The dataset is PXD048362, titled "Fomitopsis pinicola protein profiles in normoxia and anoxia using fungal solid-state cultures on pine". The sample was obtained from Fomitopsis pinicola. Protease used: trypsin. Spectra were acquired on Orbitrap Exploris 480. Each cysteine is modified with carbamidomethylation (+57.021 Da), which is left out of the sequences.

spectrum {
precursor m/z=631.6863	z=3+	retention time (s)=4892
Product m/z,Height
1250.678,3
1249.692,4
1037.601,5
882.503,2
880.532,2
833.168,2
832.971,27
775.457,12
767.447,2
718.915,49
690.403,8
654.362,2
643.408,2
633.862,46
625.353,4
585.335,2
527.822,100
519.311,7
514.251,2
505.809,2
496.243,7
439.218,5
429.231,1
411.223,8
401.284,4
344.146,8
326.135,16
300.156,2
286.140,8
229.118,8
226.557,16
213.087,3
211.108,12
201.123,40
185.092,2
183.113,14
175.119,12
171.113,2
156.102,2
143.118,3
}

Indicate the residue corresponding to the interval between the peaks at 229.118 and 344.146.
It works out to 115.028, which fits aspartate (D) (residue mass 115.027).

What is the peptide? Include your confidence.
EVDIGIPDPTGRLEILR
Posterior probability: 0.99

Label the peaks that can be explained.
175.12 = y1; 401.28 = y3; 643.41 = y5; 527.82 = y9++; 585.34 = y10++; 633.86 = y11++; 690.40 = y12++; 718.92 = y13++; 775.46 = y14++; 832.97 = y15++; 882.50 = y16++; 229.12 = b2; 344.15 = b3; 514.25 = b5; 1037.60 = y9-NH3; 519.31 = y9-NH3++; 1249.69 = y11-NH3; 625.35 = y11-NH3++; 211.11 = b2-H2O; 326.14 = b3-H2O; 439.22 = b4-H2O; 496.24 = b5-H2O; 201.12 = a2; 143.12 = int. IG-CO; 171.11 = int. IG; 185.09 = int. PD-CO; 213.09 = int. PD; 286.14 = int. DIG

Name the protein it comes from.
Valosin-containing protein (DAEQUDRAFT_710498, A0A165QCI0, Daedalea quercina), residues 377 to 393 (shared; other genes: 1).

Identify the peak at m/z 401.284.
The peak at m/z 401.284 is the ion y3, which here means the last 3 residues (ILR), charge 1+.

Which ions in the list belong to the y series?
y1, y3, y5, y9, y10, y11, y12, y13, y14, y15 and y16.